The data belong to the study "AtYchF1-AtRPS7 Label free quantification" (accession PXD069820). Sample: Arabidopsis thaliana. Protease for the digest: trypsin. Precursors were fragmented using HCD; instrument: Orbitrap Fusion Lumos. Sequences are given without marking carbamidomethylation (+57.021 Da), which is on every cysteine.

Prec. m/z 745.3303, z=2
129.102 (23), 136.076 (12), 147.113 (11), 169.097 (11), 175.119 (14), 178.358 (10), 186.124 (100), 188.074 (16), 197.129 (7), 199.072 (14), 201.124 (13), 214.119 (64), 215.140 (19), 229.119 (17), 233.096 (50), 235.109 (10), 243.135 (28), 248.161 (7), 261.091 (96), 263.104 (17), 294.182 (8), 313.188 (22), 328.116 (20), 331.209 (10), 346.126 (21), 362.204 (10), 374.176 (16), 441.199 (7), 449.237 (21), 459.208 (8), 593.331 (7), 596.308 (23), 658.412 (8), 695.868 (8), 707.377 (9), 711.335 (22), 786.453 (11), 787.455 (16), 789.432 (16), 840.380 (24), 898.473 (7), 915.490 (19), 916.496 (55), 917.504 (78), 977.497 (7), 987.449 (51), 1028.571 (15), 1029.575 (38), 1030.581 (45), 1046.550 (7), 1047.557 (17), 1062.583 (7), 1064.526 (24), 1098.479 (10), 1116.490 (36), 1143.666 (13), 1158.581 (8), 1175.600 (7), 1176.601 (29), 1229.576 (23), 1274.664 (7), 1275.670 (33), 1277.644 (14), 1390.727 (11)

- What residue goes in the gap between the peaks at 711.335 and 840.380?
  A gap of 129.045 fits glutamate (E), residue mass 129.043.

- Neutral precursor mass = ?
  Mass (neutral) 1488.646 Da, computed as (m/z − 1.00728) × 2.

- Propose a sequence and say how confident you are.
  MEIEFEDFSNTK, confident

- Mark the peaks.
  y1 (147.113) | y2 (248.161) | y3 (362.204) | y4 (449.237) | y5 (596.308) | y6 (711.335) | y7 (840.380) | y8 (987.449) | y9 (1116.490) | y10 (1229.576) | b2 (261.091) | b3 (374.176) | y1-H2O (129.102) | y9-H2O (1098.479) | a2 (233.096)
Probable second peptide in the scan: NVVEEPLNGIEFK/2 at m/z 744.39, with b2 (214.119) | y2 (294.182) | b3 (313.188) | y5 (593.331) | y6 (707.377) | y9 (1046.550) | y10 (1175.600) | y11 (1274.664)